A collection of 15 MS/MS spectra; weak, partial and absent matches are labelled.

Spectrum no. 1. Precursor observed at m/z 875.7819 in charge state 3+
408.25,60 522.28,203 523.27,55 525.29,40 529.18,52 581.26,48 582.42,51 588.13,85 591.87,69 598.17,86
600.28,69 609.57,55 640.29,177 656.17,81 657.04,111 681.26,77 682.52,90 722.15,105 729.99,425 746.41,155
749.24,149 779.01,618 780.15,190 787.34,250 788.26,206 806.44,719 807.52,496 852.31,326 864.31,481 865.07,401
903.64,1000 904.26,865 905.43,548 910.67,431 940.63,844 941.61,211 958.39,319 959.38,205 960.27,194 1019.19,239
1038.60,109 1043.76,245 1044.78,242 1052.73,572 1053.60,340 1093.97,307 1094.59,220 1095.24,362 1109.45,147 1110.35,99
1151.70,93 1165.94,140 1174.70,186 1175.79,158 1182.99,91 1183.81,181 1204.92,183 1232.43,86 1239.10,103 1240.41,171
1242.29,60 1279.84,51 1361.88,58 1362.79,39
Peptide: (cam)-QKVEGTEPTTAFNLFVGNLNFNK
Chance of being right: 35%
Close rivals: QKVE(cam)GTEPTTAFNLFVGNLNFNK, 15%; QK(cam)VEGTEPTTAFNLFVGNLNFNK, 15%; QKVEGTE(cam)PTTAFNLFVGNLNFNK, 5%; other, 30%
The doubt is over which residue is modified.
Neutral mass: 2624.324 Da
Fragment ions (top candidate): y3 408.25 | y4 522.28 | y4 M+1 523.27 | b4-NH3 525.29 | b5-H2O 581.26 | b5-NH3 582.42 | b11^2+ 600.28 | y11^2+ 640.29 | b6-H2O 682.52 | b13-H2O^2+ 722.15 | y6 or y13^2+ 749.24 | b14^2+ 787.34 | y7 806.44 | b16^2+ 910.67 | b19-H2O^2+ 1043.76 | b19^2+ or y9 1052.73 | b20^2+ 1109.45 | b21^2+ 1182.99 | b22^2+ 1240.41 | y11 1279.84

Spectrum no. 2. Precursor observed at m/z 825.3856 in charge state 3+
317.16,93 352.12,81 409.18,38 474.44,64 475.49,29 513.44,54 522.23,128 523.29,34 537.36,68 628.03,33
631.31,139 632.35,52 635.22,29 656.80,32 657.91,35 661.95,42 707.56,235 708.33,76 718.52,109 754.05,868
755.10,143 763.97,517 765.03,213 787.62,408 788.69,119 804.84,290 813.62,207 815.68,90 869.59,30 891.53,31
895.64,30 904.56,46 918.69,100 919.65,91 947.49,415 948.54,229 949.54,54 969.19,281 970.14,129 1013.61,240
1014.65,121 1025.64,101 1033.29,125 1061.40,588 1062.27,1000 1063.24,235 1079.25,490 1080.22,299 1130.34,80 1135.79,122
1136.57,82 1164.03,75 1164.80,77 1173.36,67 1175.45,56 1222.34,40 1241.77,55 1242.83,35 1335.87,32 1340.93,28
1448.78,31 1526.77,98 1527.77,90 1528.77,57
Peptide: (carb)-ATHGQTC(cam)ARPMC(cam)IPPSYADLGK
Chance of being right: 75%
Close rivals: other, 25%
Neutral mass: 2473.135 Da
Fragment ions: y3 317.16 | y9^2+ 474.44 | b11^2+ 628.03 | y20^3+ 754.05 | b13^2+ 763.97 | y21^3+ 787.62 | y16^2+ 918.69 | y9 947.49 | y9 M+1 948.54 | y17^2+ 969.19 | y18^2+ 1033.29 | y19^2+ 1061.40 | b19^2+ 1079.25 | y20^2+ 1130.34 | b20^2+ 1135.79 | b21^2+ 1164.80 | y13 1448.78

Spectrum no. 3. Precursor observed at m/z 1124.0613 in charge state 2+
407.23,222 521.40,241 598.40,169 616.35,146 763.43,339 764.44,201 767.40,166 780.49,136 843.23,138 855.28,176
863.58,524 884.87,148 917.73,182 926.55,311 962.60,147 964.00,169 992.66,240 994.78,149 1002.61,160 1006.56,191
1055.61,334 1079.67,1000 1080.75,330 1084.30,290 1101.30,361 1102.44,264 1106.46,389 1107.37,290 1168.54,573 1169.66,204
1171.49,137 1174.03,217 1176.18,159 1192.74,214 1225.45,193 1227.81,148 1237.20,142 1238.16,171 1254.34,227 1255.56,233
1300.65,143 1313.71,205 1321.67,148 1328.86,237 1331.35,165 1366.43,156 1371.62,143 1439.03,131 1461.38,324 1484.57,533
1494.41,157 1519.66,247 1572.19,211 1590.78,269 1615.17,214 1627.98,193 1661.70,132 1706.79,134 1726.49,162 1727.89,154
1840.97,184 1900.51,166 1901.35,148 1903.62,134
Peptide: unassigned
Neutral mass: 2246.108 Da

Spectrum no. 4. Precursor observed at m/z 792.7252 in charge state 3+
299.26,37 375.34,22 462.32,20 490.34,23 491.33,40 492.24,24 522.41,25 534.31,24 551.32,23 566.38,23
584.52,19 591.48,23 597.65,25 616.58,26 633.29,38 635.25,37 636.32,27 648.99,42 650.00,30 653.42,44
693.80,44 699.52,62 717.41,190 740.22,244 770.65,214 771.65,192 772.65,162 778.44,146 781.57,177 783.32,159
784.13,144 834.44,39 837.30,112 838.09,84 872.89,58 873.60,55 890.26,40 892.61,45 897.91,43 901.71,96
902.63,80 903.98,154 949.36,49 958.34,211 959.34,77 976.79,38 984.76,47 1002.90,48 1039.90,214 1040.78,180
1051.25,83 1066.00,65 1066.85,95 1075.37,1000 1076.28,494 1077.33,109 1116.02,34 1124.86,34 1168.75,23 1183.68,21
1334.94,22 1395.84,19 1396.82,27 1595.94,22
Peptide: (cam)-GIAYIEFKTEADAEKTFEEK
Chance of being right: 65%
Close rivals: other, 35%
Neutral mass: 2375.154 Da
Fragment ions: b3 299.26 | b4 462.32 | b8^2+ 490.34 | y8^2+ 491.33 | y4-H2O 534.31 | y5-H2O 635.25 | y11^2+ 648.99 | y5 653.42 | y12^2+ 699.52 | y18^3+ 717.41 | y6 781.57 | y14^2+ 837.30 | y15^2+ 901.71 | b16-H2O^2+ 903.98 | y16^2+ 958.34 | y17^2+ 1039.90 | b18^2+ 1051.25 | y18^2+ 1075.37 | b12 1395.84 | b14 1595.94

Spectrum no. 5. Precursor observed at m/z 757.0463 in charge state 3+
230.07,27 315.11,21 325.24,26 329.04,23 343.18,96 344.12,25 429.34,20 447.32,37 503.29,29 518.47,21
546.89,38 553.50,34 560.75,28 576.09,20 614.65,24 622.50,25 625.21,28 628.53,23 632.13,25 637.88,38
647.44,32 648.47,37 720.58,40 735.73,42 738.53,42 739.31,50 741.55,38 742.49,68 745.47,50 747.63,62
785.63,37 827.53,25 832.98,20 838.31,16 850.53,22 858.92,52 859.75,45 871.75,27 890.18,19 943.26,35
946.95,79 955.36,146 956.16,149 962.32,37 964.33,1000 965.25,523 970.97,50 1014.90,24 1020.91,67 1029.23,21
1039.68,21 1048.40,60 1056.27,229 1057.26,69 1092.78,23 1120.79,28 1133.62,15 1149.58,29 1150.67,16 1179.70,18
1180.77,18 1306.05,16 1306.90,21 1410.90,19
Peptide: SAALPIFSSFVSNWDEATK(carb)R
Chance of being right: 45%
Close rivals: other, 55%
Neutral mass: 2268.117 Da
Fragment ions: b3 230.07 | b4-H2O 325.24 | b4 343.18 | y3-H2O 429.34 | y3 447.32 | b6 553.50 | y5 647.44 | y13^2+ 785.63 | y14^2+ 858.92 | y16-H2O^2+ or y16-NH3^2+ 955.36 | y16^2+ 964.33 | y18^2+ 1056.27 | b11 1120.79 | y9 1149.58 | y9 M+1 1150.67

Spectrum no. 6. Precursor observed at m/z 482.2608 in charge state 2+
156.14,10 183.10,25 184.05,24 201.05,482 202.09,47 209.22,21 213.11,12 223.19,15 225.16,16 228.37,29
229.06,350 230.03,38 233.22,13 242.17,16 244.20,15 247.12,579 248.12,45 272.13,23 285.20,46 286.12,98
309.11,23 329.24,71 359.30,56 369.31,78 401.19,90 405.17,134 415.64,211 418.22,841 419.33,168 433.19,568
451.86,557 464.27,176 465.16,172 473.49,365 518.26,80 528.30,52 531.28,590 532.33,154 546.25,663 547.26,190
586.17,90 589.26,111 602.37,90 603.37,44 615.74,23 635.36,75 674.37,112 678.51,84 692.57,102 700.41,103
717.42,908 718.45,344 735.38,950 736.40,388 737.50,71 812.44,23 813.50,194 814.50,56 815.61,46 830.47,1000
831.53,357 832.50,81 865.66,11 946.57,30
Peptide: DIGFIK(carb)LD
Chance of being right: 90%
Mods: carbamylation on K6
Monoisotopic mass: 962.5073 Da
Protein: Small ribosomal subunit protein uS14 (RPS29, P62273)
Protein's organism: Homo sapiens
Neutral mass: 962.507 Da
Fragment ions: a2 201.05 | b2 229.06 | y2 247.12 | b3 286.12 | y3-NH3 401.19 | a4 405.17 | b7^2+ or y7-H2O^2+ 415.64 | y3 418.22 | y3 M+1 419.33 | b4 433.19 | prec-H2O^2+ 473.49 | a5 518.26 | b5-H2O 528.30 | y4 531.28 | y4 M+1 532.33 | b5 546.25 | b5 M+1 547.26 | y5 678.51 | b6-NH3 700.41 | b6 717.42 | b6 M+1 718.45 | y6 735.38 | y6 M+1 736.40 | b7-H2O 812.44 | b7-NH3 813.50 | b7-NH3 M+1 814.50 | b7 830.47 | b7 M+1 831.53

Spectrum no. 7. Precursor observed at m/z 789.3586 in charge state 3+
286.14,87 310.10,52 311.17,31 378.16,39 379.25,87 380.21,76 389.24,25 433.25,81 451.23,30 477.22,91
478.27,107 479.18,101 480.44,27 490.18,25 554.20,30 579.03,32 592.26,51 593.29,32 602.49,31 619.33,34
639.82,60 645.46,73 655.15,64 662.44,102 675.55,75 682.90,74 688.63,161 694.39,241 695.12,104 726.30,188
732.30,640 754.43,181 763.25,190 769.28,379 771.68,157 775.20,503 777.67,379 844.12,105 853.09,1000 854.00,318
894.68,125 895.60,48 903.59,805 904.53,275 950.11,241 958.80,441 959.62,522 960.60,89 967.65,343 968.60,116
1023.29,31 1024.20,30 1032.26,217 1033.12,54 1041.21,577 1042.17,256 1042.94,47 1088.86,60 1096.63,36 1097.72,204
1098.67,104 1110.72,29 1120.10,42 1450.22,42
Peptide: (carb)-ELFQTPDHTEESTTDDKTTK
Chance of being right: 40%
Close rivals: other, 60%
Neutral mass: 2365.054 Da
Fragment ions: b2 286.14 | b3 433.25 | y4 477.22 | y5 592.26 | b5 662.44 | y18^3+ 694.39 | y19^3+ 732.30 | y15-H2O^2+ 844.12 | y15^2+ 853.09 | y16-H2O^2+ 894.68 | y16^2+ 903.59 | y17^2+ 967.65 | y18-H2O^2+ 1032.26 | y18^2+ 1041.21 | y19^2+ 1097.72 | b19^2+ 1110.72

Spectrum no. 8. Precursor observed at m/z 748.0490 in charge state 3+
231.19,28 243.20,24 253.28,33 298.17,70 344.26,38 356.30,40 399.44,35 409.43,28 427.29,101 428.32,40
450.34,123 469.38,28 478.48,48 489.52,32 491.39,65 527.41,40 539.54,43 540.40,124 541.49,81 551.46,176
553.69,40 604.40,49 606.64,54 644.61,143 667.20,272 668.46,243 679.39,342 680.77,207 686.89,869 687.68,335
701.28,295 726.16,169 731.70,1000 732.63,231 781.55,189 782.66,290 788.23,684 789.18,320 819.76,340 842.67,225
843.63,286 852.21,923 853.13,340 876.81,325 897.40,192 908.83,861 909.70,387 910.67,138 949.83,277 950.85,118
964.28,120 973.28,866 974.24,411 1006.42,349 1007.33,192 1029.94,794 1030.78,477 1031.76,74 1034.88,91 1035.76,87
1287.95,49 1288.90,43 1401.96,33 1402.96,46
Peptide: ALLELQLEPEELYQTFQR and a sodium ion in place of a proton (+21.982 Da), position not fixed by the fragments
Chance of being right: 45%
Close rivals: ALLELQLEPEEIYQTFQR, carrying a sodium ion in place of a proton (+21.982 Da) at an undetermined site, 45%
These differ only by I and L, which have the same mass.
Neutral mass: 2241.125 Da
Fragment ions (top candidate): b3 298.17 | b4-H2O 409.43 | b4 427.29 | b4 M+1 428.32 | y3 450.34 | y7^2+ 478.48 | b5 540.40 | y4 551.46 | b11^2+ 644.61 | y10^2+ 667.20 | b6 668.46 | y5 679.39 | b12^2+ 701.28 | y11^2+ 731.70 | b7 781.55 | b13^2+ 782.66 | y12^2+ 788.23 | y6 842.67 | y13^2+ 852.21 | b15^2+ 897.40 | y14^2+ 908.83 | y15-H2O^2+ 964.28 | y15^2+ 973.28 | y16^2+ 1029.94 | b17^2+ 1034.88

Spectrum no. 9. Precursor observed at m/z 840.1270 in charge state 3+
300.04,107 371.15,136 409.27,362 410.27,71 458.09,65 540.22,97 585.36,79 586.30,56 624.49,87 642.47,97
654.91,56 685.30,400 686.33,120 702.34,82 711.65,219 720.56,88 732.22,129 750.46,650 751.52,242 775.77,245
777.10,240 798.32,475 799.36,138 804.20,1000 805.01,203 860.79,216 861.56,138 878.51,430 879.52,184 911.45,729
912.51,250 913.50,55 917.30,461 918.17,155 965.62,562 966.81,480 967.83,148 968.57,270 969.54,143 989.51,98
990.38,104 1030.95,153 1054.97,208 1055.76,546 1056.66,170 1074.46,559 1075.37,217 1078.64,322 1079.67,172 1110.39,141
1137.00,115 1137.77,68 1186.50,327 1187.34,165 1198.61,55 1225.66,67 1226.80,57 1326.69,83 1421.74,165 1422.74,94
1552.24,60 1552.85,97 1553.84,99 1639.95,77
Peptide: (carb)-ADAASQVLLGSGLTILSQPLMYVK
Chance of being right: 50%
Close rivals: other, 50%
Neutral mass: 2517.359 Da
Fragment ions: y3 409.27 | y3 M+1 410.27 | y4 540.22 | y13^2+ 732.22 | y6 750.46 | y6 M+1 751.52 | y14^2+ 775.77 | y15^2+ 804.20 | y16^2+ 860.79 | y7 878.51 | y7 M+1 879.52 | y17^2+ 917.30 | y8 965.62 | b20^2+ 990.38 | y19^2+ 1030.95 | b21^2+ 1055.76 | y20^2+ 1074.46 | y9 1078.64 | y9 M+1 1079.67 | b23^2+ 1186.50

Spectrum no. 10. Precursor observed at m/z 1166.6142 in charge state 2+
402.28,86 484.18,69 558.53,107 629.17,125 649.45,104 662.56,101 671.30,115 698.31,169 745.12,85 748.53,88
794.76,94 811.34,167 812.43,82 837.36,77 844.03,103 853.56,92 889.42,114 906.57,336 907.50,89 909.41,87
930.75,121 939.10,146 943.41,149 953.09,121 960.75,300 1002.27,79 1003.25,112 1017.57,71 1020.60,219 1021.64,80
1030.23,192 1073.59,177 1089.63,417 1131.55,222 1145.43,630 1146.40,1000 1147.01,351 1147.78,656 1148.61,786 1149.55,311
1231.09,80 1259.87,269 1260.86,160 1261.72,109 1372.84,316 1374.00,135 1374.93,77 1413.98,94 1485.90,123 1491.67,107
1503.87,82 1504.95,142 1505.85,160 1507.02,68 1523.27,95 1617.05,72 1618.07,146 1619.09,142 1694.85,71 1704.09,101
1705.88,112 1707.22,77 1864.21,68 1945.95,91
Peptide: (carb)-ATNEGLSLMLIGPEDVINFKK
Chance of being right: 75%
Close rivals: other, 25%
Neutral mass: 2331.214 Da
Fragment ions: b6 629.17 | y5 649.45 | b7-H2O 698.31 | y6 748.53 | b8-H2O 811.34 | y16^2+ 909.41 | b9-NH3 943.41 | y18^2+ 1002.27 | b10 1073.59 | y9 1089.63 | y10 1146.40 | y11 1259.87 | y11 M+1 1260.86 | y12 1372.84 | y12 M+1 1374.00 | y13-H2O 1485.90 | y13 1503.87 | y14 1617.05 | y15 1704.09

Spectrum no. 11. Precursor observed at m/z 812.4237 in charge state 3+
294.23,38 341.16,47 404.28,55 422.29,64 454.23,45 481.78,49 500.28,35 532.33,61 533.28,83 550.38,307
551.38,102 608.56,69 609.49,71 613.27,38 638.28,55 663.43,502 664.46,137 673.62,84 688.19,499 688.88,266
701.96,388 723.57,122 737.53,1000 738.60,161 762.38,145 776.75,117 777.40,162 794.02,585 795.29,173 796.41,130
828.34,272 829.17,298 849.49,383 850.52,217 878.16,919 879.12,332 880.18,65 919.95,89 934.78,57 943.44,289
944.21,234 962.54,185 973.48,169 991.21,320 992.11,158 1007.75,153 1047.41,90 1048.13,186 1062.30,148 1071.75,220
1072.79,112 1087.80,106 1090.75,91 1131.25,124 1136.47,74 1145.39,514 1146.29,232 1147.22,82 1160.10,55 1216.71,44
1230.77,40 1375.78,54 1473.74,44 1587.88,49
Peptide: (cam)-AIDALREFNEEGALSVLQQFK
Chance of being right: 40%
Close rivals: AIDALRE(cam)FNEEGALSVLQQFK, 15%; AID(cam)ALREFNEEGALSVLQQFK, 5%; other, 40%
The doubt is over which residue is modified.
Neutral mass: 2434.249 Da
Fragment ions (top candidate): y2 294.23 | y3-H2O 404.28 | y3 422.29 | y8^2+ 481.78 | y4-H2O 532.33 | y4-NH3 533.28 | y4 550.38 | y4 M+1 551.38 | y5 663.43 | y5 M+1 664.46 | b11^2+ 673.62 | b12^2+ 701.96 | b13^2+ 737.53 | y6 762.38 | b14^2+ 794.02 | b15-H2O^2+ 828.34 | y7 849.49 | y7 M+1 850.52 | b16-H2O^2+ 878.16 | b17^2+ 943.44 | y8 962.54 | b8 973.48 | b18^2+ 1007.75 | b19^2+ 1071.75 | y10 1090.75 | b20^2+ 1145.39 | b10 1216.71 | b13 1473.74

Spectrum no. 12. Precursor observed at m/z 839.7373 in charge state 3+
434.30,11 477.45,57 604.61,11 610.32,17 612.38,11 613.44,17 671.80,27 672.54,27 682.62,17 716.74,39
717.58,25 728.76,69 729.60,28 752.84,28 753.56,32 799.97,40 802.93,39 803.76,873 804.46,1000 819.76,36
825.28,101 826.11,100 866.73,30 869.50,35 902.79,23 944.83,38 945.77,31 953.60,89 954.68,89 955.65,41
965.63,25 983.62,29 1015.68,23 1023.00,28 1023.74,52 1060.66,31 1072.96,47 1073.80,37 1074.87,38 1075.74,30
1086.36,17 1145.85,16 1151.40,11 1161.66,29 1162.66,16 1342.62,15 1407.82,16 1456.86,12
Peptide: (carb)-AC(cam)VVHGSDLKDMTSEQLDDILK
Chance of being right: 35%
Close rivals: other, 65%
Neutral mass: 2516.190 Da
Fragment ions: y14^2+ 825.28 | b8 869.50 | y17^2+ 954.68 | b18^2+ 1015.68 | y18^2+ 1023.00 | y9 1060.66 | y10 1161.66 | y10 M+1 1162.66 | y12 1407.82

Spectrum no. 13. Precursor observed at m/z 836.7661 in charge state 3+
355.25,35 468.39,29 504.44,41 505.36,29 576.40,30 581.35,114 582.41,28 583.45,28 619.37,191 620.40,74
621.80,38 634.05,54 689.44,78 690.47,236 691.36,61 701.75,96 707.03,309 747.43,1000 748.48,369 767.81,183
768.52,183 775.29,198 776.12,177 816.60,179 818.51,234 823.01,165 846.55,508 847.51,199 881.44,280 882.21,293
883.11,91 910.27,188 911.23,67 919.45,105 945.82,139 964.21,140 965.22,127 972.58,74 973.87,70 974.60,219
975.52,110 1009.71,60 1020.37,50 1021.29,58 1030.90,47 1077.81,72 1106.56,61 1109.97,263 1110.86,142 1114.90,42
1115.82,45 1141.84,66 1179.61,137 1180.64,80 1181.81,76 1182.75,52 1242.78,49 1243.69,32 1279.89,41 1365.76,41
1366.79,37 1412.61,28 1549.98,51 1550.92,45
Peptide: IIQLLDDYPK(carb)C(cam)FIVGADNVGSK
Chance of being right: 90%
Mods: carbamylation on K10 and carbamidomethylation on C11
Monoisotopic mass: 2507.2730 Da
Neutral mass: 2507.276 Da
Fragment ions: b3 355.25 | b4 468.39 | y5 504.44 | b5 581.35 | b5 M+1 582.41 | y6 619.37 | y6 M+1 620.40 | b10^2+ 621.80 | y12^2+ 634.05 | y7 690.47 | y7 M+1 691.36 | b11^2+ 701.75 | y8 747.43 | y8 M+1 748.48 | y14^2+ 767.81 | b12^2+ 775.29 | b13-H2O^2+ 823.01 | y9 846.55 | y9 M+1 847.51 | b14^2+ 881.44 | b15^2+ 910.27 | b16^2+ 945.82 | b8 974.60 | b8 M+1 975.52 | y18^2+ 1021.29 | y19^2+ 1077.81 | y11 1106.56 | b19^2+ 1109.97 | y20^2+ 1141.84 | b10 1242.78 | b10 M+1 1243.69

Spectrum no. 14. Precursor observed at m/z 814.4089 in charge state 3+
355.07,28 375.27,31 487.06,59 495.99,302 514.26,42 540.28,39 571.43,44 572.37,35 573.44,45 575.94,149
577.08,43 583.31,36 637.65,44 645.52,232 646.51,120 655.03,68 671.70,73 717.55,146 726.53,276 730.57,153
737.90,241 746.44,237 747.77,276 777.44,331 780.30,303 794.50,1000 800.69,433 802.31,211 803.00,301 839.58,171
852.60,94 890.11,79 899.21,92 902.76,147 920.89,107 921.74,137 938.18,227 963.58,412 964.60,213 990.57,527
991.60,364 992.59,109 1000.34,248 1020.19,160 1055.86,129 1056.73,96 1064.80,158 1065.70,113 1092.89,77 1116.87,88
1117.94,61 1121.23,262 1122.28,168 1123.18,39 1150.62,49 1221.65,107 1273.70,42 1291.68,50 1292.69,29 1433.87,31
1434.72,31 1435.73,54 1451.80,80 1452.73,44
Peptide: EAIEGTYIDKK(carb)C(cam)PFTGNVSIR
Chance of being right: 65%
Close rivals: EAIEGTYIDK(carb)KC(cam)PFTGNVSIR, 25%
The doubt is over which residue is modified.
Neutral mass: 2440.205 Da
Fragment ions (top candidate): y3 375.27 | y9^2+ 495.99 | y5-NH3 571.43 | y10^2+ 575.94 | b6-H2O 583.31 | y6 645.52 | b12-H2O^2+ 717.55 | b12^2+ 726.53 | y7 746.44 | y19^3+ 747.77 | y14^2+ or b14-H2O^2+ 839.58 | b15-H2O^2+ 890.11 | b15^2+ 899.21 | y15^2+ 920.89 | y9 990.57 | y9 M+1 991.60 | y17^2+ 1000.34 | y18^2+ 1064.80 | y19^2+ 1121.23 | y10 1150.62 | b11-H2O 1273.70 | b11 1291.68 | b11 M+1 1292.69 | b12-NH3 1434.72 | b12 1451.80 | b12 M+1 1452.73

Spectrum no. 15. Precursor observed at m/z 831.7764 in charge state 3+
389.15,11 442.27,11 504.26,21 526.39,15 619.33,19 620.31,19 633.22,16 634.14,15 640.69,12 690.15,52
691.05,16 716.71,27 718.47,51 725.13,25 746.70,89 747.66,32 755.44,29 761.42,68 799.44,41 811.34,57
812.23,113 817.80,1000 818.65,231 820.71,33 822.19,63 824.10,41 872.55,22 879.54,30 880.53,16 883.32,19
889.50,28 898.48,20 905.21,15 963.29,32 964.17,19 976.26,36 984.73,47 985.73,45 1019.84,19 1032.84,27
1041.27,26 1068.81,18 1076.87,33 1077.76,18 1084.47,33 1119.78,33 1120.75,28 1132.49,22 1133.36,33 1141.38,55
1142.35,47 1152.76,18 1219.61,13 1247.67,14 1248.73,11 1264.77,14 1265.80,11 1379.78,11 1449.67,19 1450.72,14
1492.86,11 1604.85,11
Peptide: LVEALC(cam)AEHQINLIK(carb)VDDNKK
Chance of being right: 85%
Close rivals: other, 15%
Mods: carbamidomethylation on C6 and carbamylation on K15
Monoisotopic mass: 2492.3057 Da
Neutral mass: 2492.307 Da
Fragment ions: y4 504.26 | b12^2+ 690.15 | y6 718.47 | b13^2+ 746.70 | y7-NH3 872.55 | b15-H2O^2+ 879.54 | y7 889.50 | y17^2+ 1041.27 | y18^2+ 1076.87 | y19^2+ 1141.38 | b14 1604.85

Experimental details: Species in the dataset: Homo sapiens and Mus musculus. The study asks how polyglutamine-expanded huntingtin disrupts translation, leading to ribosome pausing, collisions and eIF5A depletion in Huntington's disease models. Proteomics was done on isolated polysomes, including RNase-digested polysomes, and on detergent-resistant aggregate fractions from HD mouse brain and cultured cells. Polysome or detergent-resistant aggregate proteins precipitated with methanol-chloroform, reduced, alkylated and trypsin digested in urea. Peptides were separated by nanoLC on a C18 EASY-Spray column and analysed by data-dependent MS/MS on a Q Exactive Plus or Orbitrap Elite. Enzyme: trypsin. MS2 resolution: low (0.5 m/z tolerance).